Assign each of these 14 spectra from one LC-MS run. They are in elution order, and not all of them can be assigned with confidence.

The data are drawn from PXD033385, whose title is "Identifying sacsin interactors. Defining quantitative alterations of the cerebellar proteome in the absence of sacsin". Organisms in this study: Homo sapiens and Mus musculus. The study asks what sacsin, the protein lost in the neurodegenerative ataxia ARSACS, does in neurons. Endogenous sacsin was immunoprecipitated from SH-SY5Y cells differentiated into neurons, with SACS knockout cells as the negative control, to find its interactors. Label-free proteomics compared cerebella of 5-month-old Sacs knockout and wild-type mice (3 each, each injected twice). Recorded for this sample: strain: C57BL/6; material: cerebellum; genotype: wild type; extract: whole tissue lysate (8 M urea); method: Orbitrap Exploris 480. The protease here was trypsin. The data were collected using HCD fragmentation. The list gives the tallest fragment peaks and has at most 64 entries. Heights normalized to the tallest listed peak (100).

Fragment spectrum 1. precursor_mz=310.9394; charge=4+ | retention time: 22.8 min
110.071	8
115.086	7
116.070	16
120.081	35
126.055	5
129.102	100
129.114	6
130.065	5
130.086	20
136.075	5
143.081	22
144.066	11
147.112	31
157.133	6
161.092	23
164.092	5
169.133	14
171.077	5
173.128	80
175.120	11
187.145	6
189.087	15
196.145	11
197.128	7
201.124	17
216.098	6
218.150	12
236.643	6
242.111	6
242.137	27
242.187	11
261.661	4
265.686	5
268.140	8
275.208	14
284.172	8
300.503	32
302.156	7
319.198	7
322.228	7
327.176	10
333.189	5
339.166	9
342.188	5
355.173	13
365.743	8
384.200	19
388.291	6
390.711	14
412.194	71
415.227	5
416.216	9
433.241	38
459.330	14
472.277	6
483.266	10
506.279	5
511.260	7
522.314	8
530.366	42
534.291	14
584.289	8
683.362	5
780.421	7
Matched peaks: 147.112 -> y_1 +K; 275.208 -> y_2 +K; 388.291 -> y_3 +L; 459.330 -> y_4 +A; 530.366 -> y_5 +A; 265.686 -> y_5^2; 322.228 -> y_6^2 +L; 365.743 -> y_7^2 +S; 268.140 -> b_2 +[Glu->pyro-Glu]-ER; 355.173 -> b_3 +S; 412.194 -> b_4 +G; 511.260 -> b_5 +V; 129.102 -> y_1-H2O; 130.086 -> y_1-NH3; 327.176 -> a_3; 384.200 -> a_4; 483.266 -> a_5; 129.114 -> R immonium
Candidates, best first:
1) [Glu->pyro-Glu]-ERSGVSLAALKK (prob. 0.70)

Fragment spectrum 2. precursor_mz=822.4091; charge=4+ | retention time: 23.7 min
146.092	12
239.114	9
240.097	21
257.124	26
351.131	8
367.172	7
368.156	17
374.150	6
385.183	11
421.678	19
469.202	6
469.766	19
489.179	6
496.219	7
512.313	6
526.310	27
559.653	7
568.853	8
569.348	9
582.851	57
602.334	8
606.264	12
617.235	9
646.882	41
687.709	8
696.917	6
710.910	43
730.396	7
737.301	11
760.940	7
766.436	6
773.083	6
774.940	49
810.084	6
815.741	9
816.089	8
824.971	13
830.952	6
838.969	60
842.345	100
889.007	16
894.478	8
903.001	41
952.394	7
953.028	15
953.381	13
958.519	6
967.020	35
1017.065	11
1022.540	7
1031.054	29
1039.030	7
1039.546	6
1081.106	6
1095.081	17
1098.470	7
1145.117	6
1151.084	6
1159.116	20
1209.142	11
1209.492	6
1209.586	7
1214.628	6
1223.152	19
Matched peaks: 374.150 -> y_3 +HMS; 489.179 -> y_4 +N[Deamidated]; 617.235 -> y_5 +Q; 842.345 -> y_7 +PQ; 421.678 -> y_7^2; 1098.470 -> y_9 +QQ; 469.766 -> b_7^2; 526.310 -> b_8^2 +L; 582.851 -> b_9^2 +I; 646.882 -> b_10^2 +Q; 710.910 -> b_11^2 +Q; 774.940 -> b_12^2 +Q; 838.969 -> b_13^2 +Q; 559.653 -> b_13^3; 903.001 -> b_14^2 +Q; 602.334 -> b_14^3; 967.020 -> b_15^2 +Q; 1031.054 -> b_16^2 +Q; 687.709 -> b_16^3; 1095.081 -> b_17^2 +Q; 730.396 -> b_17^3; 1159.116 -> b_18^2 +Q; 773.083 -> b_18^3; 1223.152 -> b_19^2 +Q; 952.394 -> y_8-H2O; 953.381 -> y_8-NH3; 1209.492 -> y_10-NH3; 766.436 -> b_12-NH3^2; 894.478 -> b_14-NH3^2; 958.519 -> b_15-NH3^2; 1022.540 -> b_16-NH3^2; 1214.628 -> b_19-NH3^2; 257.124 -> internal QQ; 385.183 -> internal QQQ; 469.202 -> internal PQQN[Deamidated]; 606.264 -> internal PQQN[Deamidated]H; 737.301 -> internal PQQN[Deamidated]HM
Candidates, best first:
1) RRQQQQLLIQQQQQQQQQQPQQN[Deamidated]HMS (prob. 0.95)
Theoretical neutral mass: 3285.6134 Da
Bonds covered: 16 of 25
Species: Mus musculus
Residues the ladder does not order: R1-L7, P20-Q21, H24-S26

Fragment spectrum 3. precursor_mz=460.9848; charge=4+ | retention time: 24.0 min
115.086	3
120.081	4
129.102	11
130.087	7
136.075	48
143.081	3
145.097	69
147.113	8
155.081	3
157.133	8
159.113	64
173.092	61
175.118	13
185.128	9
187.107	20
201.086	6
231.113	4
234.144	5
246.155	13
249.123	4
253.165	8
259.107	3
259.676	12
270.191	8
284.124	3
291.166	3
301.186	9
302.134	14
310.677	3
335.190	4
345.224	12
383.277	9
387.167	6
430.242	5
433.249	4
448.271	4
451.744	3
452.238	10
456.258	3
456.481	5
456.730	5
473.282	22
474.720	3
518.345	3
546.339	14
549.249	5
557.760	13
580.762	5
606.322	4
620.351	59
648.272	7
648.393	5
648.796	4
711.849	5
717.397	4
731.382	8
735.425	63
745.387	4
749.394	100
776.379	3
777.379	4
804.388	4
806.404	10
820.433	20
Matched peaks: 147.113 -> y_1 +K; 234.144 -> y_2 +S; 291.166 -> y_3 +G; 474.720 -> y_8^2; 270.191 -> b_2 +LR; 383.277 -> b_3 +I; 546.339 -> b_4 +Y; 711.849 -> b_11^2; 804.388 -> b_13^2 +QG; 129.102 -> y_1-H2O; 130.087 -> y_1-NH3; 557.760 -> y_10-H2O^2; 253.165 -> b_2-NH3; 518.345 -> a_4; 456.481 -> precursor-H2O^4; 456.730 -> precursor-NH3^4; 136.075 -> Y immonium
Candidates, best first:
1) LRIYYT[Dehydrated]TERDEQGSK (prob. 0.30)
2) LRIYYTT[Dehydrated]ERDEQGSK (prob. 0.30)
The peaks do not settle the modification site.

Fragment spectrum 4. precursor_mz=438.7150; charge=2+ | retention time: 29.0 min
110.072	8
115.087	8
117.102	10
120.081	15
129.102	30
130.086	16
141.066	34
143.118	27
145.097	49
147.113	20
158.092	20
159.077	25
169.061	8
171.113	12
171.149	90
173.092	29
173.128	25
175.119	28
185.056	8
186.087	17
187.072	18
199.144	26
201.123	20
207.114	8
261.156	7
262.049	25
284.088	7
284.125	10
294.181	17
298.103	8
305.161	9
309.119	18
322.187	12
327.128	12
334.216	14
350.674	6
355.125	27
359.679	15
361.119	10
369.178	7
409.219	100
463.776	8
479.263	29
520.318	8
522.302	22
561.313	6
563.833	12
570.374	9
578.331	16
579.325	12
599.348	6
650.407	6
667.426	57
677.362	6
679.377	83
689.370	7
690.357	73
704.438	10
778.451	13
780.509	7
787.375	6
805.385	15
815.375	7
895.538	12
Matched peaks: 175.119 -> y_1 +R; 322.187 -> y_2 +F; 409.219 -> y_3 +S; 522.302 -> y_4 +I; 579.325 -> y_5 +G; 690.357 -> y_6 +E[Dehydrated]; 805.385 -> y_7 +D; 187.072 -> b_2 +AD; 298.103 -> b_3 +E[Dehydrated]; 355.125 -> b_4 +G; 158.092 -> y_1-NH3; 305.161 -> y_2-NH3; 561.313 -> y_5-H2O; 787.375 -> y_7-H2O; 169.061 -> b_2-H2O; 159.077 -> a_2; 327.128 -> a_4; 284.088 -> internal DE[Dehydrated]G; 369.178 -> internal E[Dehydrated]GIS; 120.081 -> F immonium
Candidates, best first:
1) ADE[Dehydrated]GISFR (prob. 0.90)
Theoretical neutral mass: 875.4137 Da
Bonds covered: 7 of 7
Residues the ladder does not order: none

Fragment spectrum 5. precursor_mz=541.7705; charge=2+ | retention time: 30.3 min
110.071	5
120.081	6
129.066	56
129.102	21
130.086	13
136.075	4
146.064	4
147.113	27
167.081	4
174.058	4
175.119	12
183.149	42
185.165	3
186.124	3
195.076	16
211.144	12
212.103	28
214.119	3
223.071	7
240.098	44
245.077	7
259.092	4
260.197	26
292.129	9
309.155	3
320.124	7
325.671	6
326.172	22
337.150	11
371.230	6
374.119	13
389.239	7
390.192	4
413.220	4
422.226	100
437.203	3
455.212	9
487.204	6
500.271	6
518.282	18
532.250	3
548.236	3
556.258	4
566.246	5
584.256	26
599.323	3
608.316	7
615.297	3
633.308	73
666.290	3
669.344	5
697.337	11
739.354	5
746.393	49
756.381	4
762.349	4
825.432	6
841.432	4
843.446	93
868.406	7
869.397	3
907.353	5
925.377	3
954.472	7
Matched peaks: 147.113 -> y_1 +K; 260.197 -> y_2 +L; 389.239 -> y_3 +E; 518.282 -> y_4 +E; 633.308 -> y_5 +D; 746.393 -> y_6 +L; 843.446 -> y_7 +P; 422.226 -> y_7^2; 240.098 -> b_2 +[Glu->pyro-Glu]-EQ; 337.150 -> b_3 +P; 129.102 -> y_1-H2O; 130.086 -> y_1-NH3; 371.230 -> y_3-H2O; 500.271 -> y_4-H2O; 615.297 -> y_5-H2O; 825.432 -> y_7-H2O; 413.220 -> y_7-H2O^2; 954.472 -> y_8-NH3; 223.071 -> b_2-NH3; 320.124 -> b_3-NH3; 548.236 -> b_5-NH3; 212.103 -> a_2; 309.155 -> a_3; 183.149 -> internal PL-CO; 211.144 -> internal PL; 245.077 -> internal DE; 259.092 -> internal EE; 326.172 -> internal PLD; 374.119 -> internal DEE; 455.212 -> internal PLDE; 487.204 -> internal LDEE; 584.256 -> internal PLDEE; 697.337 -> internal PLDEEL
Candidates, best first:
1) [Glu->pyro-Glu]-EQPLDEELK (prob. 0.75)

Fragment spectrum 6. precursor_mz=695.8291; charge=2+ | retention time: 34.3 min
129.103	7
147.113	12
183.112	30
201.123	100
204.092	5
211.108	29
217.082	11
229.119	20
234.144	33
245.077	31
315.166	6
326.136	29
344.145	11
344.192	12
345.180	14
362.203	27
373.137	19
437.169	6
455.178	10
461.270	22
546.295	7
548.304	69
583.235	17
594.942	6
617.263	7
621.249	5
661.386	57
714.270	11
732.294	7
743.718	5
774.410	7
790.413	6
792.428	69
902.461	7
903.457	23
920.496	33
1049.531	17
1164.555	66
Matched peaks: nothing assigned
Candidates, best first: no confident match

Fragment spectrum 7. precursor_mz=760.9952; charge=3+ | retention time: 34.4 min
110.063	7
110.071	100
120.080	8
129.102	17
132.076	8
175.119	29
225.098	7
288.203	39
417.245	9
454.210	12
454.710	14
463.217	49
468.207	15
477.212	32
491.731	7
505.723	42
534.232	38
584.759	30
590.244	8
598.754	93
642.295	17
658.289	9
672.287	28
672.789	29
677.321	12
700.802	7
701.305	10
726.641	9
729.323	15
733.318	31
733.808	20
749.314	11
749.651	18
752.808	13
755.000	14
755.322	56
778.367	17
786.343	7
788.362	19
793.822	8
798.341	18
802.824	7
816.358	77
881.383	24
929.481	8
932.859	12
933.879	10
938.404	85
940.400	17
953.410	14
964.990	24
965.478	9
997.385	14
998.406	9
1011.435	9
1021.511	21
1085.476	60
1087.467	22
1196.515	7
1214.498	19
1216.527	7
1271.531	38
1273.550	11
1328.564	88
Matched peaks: 175.119 -> y_1 +R; 288.203 -> y_2 +L; 417.245 -> y_3 +E; 677.321 -> y_5 +ME; 778.367 -> y_6 +T; 881.383 -> y_7 +C; 938.404 -> y_8 +G; 1085.476 -> y_9 +F; 1214.498 -> y_10 +E; 1271.531 -> y_11 +G; 1328.564 -> y_12 +G; 733.318 -> y_13^2 +H; 642.295 -> b_5; 729.323 -> b_6 +S; 816.358 -> b_7 +S; 953.410 -> b_8 +H; 477.212 -> b_8^2; 505.723 -> b_9^2 +G; 534.232 -> b_10^2 +G; 1196.515 -> b_11 +E; 598.754 -> b_11^2; 672.287 -> b_12^2 +F; 700.802 -> b_13^2 +G; 802.824 -> b_15^2 +CT; 932.859 -> b_17^2 +ME; 997.385 -> b_18^2 +E; 1011.435 -> y_18-NH3^2; 225.098 -> b_2-H2O; 798.341 -> b_7-H2O; 468.207 -> b_8-H2O^2; 590.244 -> b_11-NH3^2; 793.822 -> b_15-H2O^2; 788.362 -> a_7; 755.000 -> precursor-H2O^3; 755.322 -> precursor-NH3^3; 110.071 -> H immonium; 120.080 -> F immonium; 672.789 -> b_12^2+i; 701.305 -> b_13^2+i
Candidates, best first:
1) NQRNESSHGGEFGCTMEELR (prob. 0.99)
Theoretical neutral mass: 2279.9648 Da
Bonds covered: 14 of 19
Residues the ladder does not order: N1-E5, M16-E17

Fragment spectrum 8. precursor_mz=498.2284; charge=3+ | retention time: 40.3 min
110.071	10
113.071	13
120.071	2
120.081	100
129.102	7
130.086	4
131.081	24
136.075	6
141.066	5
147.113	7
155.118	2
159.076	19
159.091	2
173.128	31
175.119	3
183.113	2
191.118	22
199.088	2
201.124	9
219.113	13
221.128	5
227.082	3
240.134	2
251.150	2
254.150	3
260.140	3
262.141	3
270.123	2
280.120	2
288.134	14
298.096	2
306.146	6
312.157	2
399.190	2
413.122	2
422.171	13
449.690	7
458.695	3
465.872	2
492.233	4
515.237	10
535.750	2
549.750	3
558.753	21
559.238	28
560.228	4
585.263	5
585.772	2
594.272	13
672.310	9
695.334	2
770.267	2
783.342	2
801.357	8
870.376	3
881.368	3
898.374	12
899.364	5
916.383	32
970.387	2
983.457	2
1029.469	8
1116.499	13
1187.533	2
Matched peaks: 147.113 -> y_1 +K; 262.141 -> y_2 +D; 422.171 -> y_3 +C[Carbamidomethyl]; 280.120 -> y_4^2 +H; 672.310 -> y_5 +L; 801.357 -> y_6 +E; 916.383 -> y_7 +S[Formyl]; 458.695 -> y_7^2; 1029.469 -> y_8 +L; 515.237 -> y_8^2; 1116.499 -> y_9 +S; 558.753 -> y_9^2; 1187.533 -> y_10 +A; 594.272 -> y_10^2; 159.076 -> b_2 +GT; 306.146 -> b_3 +F; 129.102 -> y_1-H2O; 130.086 -> y_1-NH3; 783.342 -> y_6-H2O; 898.374 -> y_7-H2O; 899.364 -> y_7-NH3; 449.690 -> y_7-H2O^2; 549.750 -> y_9-H2O^2; 585.263 -> y_10-H2O^2; 141.066 -> b_2-H2O; 288.134 -> b_3-H2O; 131.081 -> a_2; 173.128 -> internal SL-CO; 183.113 -> internal SL-H2O; 191.118 -> internal FA-CO; 201.124 -> internal SL; 219.113 -> internal FA; 251.150 -> internal LH; 298.096 -> internal HC[Carbamidomethyl]; 413.122 -> internal HC[Carbamidomethyl]D; 110.071 -> H immonium; 120.081 -> F immonium
Candidates, best first:
1) GTFASLS[Formyl]ELHC[Carbamidomethyl]DK (prob. 0.90)
Theoretical neutral mass: 1491.6664 Da
Bonds covered: 11 of 12
Residues the ladder does not order: G1-T2

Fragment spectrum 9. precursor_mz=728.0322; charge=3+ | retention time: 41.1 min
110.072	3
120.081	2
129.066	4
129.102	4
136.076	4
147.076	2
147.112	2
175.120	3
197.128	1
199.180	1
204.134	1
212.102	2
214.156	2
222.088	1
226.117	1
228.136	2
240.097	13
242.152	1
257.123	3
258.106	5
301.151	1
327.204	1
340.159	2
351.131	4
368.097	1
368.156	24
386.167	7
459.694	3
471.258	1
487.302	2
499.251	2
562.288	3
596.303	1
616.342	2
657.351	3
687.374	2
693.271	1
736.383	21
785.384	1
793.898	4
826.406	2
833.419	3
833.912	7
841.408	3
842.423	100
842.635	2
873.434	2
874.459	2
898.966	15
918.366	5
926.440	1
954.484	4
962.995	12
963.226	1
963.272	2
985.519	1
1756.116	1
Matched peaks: 175.120 -> y_1 +R; 487.302 -> y_4 +ALQ; 616.342 -> y_5 +E; 687.374 -> y_6 +A; 657.351 -> y_12^2; 736.383 -> y_14^2 +GT; 793.898 -> y_15^2 +D; 842.423 -> y_16^2 +P; 898.966 -> y_17^2 +L; 962.995 -> y_18^2 +Q; 258.106 -> b_2 +Q[Deamidated]Q; 386.167 -> b_3 +Q; 499.251 -> b_4 +L; 596.303 -> b_5 +P; 785.384 -> y_15-NH3^2; 833.419 -> y_16-H2O^2; 833.912 -> y_16-NH3^2; 954.484 -> y_18-NH3^2; 240.097 -> b_2-H2O; 368.156 -> b_3-H2O; 471.258 -> a_4; 214.156 -> internal QL-CO; 228.136 -> internal LN; 242.152 -> internal QL; 257.123 -> internal QQ
Candidates, best first:
1) Q[Deamidated]QQLPDGTGRDLNAAEALQR (prob. 0.80)
2) QQ[Deamidated]QLPDGTGRDLNAAEALQR (prob. 0.15)
The peaks do not settle the modification site.

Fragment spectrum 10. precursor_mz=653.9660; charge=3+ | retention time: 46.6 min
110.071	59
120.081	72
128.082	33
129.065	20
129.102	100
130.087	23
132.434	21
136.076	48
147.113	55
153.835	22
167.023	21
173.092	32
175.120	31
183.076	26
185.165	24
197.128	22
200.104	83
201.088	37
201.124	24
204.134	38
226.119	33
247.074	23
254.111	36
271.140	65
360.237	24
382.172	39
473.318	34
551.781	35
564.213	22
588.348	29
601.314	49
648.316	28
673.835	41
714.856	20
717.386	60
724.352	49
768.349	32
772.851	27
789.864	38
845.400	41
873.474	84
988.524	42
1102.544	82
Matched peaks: 147.113 -> y_1 +K; 204.134 -> y_2 +G; 360.237 -> y_3 +R; 473.318 -> y_4 +L; 588.348 -> y_5 +D; 717.386 -> y_6 +E; 873.474 -> y_8 +GV; 988.524 -> y_9 +D; 1102.544 -> y_10 +N; 551.781 -> y_10^2; 601.314 -> y_11^2 +V; 724.352 -> y_13^2 +DM; 789.864 -> y_14^2 +M; 183.076 -> b_2 +[Glu->pyro-Glu]-EA; 254.111 -> b_3 +A; 382.172 -> b_4 +Q; 129.102 -> y_1-H2O; 130.087 -> y_1-NH3; 226.119 -> a_3; 200.104 -> internal AQ; 247.074 -> internal MD; 271.140 -> internal AAQ
Candidates, best first:
1) [Glu->pyro-Glu]-EAAQMDMVNDGVEDLRGK (prob. 0.75)

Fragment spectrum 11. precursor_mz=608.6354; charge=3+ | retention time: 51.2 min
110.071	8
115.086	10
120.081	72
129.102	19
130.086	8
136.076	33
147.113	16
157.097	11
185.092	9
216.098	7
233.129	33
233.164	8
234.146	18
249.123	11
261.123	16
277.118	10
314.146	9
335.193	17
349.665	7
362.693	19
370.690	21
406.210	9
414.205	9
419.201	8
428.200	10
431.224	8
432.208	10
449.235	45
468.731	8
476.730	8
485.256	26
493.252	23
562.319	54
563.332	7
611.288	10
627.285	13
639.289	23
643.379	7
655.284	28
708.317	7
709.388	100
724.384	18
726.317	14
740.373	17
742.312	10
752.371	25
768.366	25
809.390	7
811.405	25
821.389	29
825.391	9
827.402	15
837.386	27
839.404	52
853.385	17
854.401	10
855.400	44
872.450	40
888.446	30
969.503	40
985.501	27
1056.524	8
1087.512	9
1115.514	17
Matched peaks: nothing assigned
Candidates, best first: no reliable match

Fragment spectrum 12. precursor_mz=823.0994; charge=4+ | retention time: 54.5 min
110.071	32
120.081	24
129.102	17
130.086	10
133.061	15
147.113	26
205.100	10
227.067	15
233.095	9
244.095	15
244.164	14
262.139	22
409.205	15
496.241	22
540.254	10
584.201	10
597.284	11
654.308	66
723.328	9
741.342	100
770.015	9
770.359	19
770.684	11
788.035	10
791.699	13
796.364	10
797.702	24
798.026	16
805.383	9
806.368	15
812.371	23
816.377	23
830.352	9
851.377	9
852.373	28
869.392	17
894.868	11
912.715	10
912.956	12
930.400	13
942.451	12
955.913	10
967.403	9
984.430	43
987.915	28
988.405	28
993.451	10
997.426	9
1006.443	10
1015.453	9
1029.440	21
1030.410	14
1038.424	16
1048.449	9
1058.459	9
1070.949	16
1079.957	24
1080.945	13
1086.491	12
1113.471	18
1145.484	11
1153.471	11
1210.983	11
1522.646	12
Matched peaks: 147.113 -> y_1 +K; 262.139 -> y_2 +D; 409.205 -> y_3 +F; 496.241 -> y_4 +S; 597.284 -> y_5 +T; 654.308 -> y_6 +G; 741.342 -> y_7 +S; 869.392 -> y_8 +Q; 984.430 -> y_9 +D; 1113.471 -> y_10 +E; 233.095 -> b_2 +MT; 540.254 -> b_5 +VAH; 1522.646 -> b_12; 830.352 -> b_13^2 +H; 894.868 -> b_14^2 +E; 930.400 -> b_15^2 +A; 987.915 -> b_16^2 +D; 1038.424 -> b_17^2 +T; 1153.471 -> b_19^2 +TE; 1210.983 -> b_20^2 +D; 129.102 -> y_1-H2O; 130.086 -> y_1-NH3; 723.328 -> y_7-H2O; 851.377 -> y_8-H2O; 852.373 -> y_8-NH3; 967.403 -> y_9-NH3; 1029.440 -> b_17-H2O^2; 1079.957 -> b_18-H2O^2; 205.100 -> a_2; 110.071 -> H immonium; 120.081 -> F immonium
Candidates, best first:
1) MTVAHM[Oxidation]W[Dioxidation]FDNQIHEADTTEDQSGTSFDK (prob. 0.70)
2) MTVAHMW[Dioxidation]FDNQIH[Oxidation]EADTTEDQSGTSFDK (prob. 0.05)
The peaks do not settle the modification site.

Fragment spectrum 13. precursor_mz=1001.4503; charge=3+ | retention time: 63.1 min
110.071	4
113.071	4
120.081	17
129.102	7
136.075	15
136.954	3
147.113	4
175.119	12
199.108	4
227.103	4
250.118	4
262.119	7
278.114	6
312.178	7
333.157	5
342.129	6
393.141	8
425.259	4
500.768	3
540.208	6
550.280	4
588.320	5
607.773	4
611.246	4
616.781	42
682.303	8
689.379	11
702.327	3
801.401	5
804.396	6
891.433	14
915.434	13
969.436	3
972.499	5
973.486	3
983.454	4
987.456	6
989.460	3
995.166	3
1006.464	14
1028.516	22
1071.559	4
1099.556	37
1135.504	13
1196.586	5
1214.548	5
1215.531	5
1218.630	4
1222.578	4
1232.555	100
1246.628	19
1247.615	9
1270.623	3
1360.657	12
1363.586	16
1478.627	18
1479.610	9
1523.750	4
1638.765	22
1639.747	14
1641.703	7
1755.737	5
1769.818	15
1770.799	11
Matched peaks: 175.119 -> y_1 +R; 312.178 -> y_2 +H; 425.259 -> y_3 +L; 588.320 -> y_4 +Y; 689.379 -> y_5 +T; 804.396 -> y_6 +D; 891.433 -> y_7 +S; 1006.464 -> y_8 +D; 1135.504 -> y_9 +E; 1232.555 -> y_10 +P; 616.781 -> y_10^2; 1363.586 -> y_11 +M; 682.303 -> y_11^2; 1478.627 -> y_12 +D; 1641.703 -> y_13 +Y; 1755.737 -> y_14 +N; 702.327 -> b_6; 801.401 -> b_7 +V; 915.434 -> b_8 +N; 1028.516 -> b_9 +I; 1099.556 -> b_10 +A; 550.280 -> b_10^2; 1246.628 -> b_11 +F; 1360.657 -> b_12 +N; 1523.750 -> b_13 +Y; 1638.765 -> b_14 +D; 1769.818 -> b_15 +M; 1214.548 -> y_10-H2O; 1215.531 -> y_10-NH3; 607.773 -> y_10-H2O^2; 989.460 -> b_17-H2O^2; 1071.559 -> a_10; 1218.630 -> a_11; 199.108 -> internal PE-CO; 227.103 -> internal PE; 250.118 -> internal NY-CO; 262.119 -> internal FN; 278.114 -> internal NY; 333.157 -> internal AFN; 342.129 -> internal PED; 393.141 -> internal NYD; 540.208 -> internal FNYD; 110.071 -> H immonium; 120.081 -> F immonium; 136.075 -> Y immonium
Candidates, best first:
1) GMDIERVNIAFNYDMPEDSDTYLHR as its M+1 isotope (prob. 0.98)
Theoretical neutral mass: 3000.3382 Da
Bonds covered: 19 of 24
Residues the ladder does not order: G1-R6

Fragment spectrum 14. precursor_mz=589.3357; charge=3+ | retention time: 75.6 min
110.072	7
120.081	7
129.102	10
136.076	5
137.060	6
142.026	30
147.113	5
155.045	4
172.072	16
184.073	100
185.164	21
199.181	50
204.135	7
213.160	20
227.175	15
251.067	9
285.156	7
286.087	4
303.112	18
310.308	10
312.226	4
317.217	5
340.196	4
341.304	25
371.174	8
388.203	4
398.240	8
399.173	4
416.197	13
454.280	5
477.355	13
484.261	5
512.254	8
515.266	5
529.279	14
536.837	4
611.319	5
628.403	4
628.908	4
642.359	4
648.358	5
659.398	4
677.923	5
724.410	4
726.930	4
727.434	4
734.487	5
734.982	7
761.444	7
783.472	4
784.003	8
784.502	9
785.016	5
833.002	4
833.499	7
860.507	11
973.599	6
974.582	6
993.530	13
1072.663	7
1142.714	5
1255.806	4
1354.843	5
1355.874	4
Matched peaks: 147.113 -> y_1 +K; 761.444 -> y_7; 860.507 -> y_8 +V; 973.599 -> y_9 +I; 1072.663 -> y_10 +V; 536.837 -> y_10^2; 129.102 -> y_1-H2O; 120.081 -> F immonium
Candidates, best first:
1) LTTDFNVIVQALSKSK as its M+2 isotope (prob. 0.75)